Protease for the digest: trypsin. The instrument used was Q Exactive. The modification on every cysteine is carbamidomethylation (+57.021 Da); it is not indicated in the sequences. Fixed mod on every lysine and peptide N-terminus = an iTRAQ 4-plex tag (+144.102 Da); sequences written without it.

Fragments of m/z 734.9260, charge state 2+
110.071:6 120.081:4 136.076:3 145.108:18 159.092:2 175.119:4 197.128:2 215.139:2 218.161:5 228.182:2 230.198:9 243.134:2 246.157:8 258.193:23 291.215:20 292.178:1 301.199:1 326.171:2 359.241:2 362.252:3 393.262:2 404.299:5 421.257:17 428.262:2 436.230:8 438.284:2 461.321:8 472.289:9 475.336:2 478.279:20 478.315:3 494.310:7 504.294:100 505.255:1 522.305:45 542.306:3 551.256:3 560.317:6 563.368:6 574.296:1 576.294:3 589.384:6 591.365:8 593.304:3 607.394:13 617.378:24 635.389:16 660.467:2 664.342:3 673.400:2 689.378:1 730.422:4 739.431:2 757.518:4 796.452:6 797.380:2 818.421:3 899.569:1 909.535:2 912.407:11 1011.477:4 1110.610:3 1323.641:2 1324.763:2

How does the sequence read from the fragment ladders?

The precursor at m/z 734.9260, charge 2+, has a neutral mass of 1467.837 Da.

Here is the y series, read from the C-terminus and starting from water plus a proton (19.018):
y1 291.215: +272.197 = K(+144.10)
y2 404.299: +113.084 = L/I
y3 461.321: +57.022 = G
y5 739.431: +278.110 = a mass that would fit D + Y, or F + M
y6 796.452: +57.021 = G
y7 909.535: +113.083 = L/I
y9 1110.610: +201.075 = a mass that would fit N + S
How far from the last y ion to MH+? 358.23 = a mass that would fit L/I + T, after taking off the terminal +144.10

For the b series, read from the N-terminus and start from a proton (1.007):
b1 246.157: +245.150 = T with the terminal +144.10
b2 359.241: +113.084 = L/I
b4 560.317: +201.076 = a mass that would fit N + S
b5 673.400: +113.083 = L/I
b6 730.422: +57.022 = G

These singly charged ions give only part of the sequence: TL{201.076}LG{278.110}GLK. Leu and Ile weigh the same, so both are written L.

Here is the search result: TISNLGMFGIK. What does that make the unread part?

SN accounts for the 201.076 gap (calc. 201.075).
MF accounts for the 278.110 gap (calc. 278.109).
Whole peptide: calculated 1467.836 Da, measured 1467.837.

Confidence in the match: almost certain, 99%
Identified fragments:
120.081	immonium F
145.108	cleaved tag
218.161	a1
246.157	b1
291.215	y1
359.241	b2
404.299	y2
428.262	b3-H2O
461.321	y3
542.306	b4-H2O
560.317	b4
591.365	y4-NH3
673.400	b5
730.422	b6
739.431	y5
796.452	y6
909.535	y7
1110.610	y9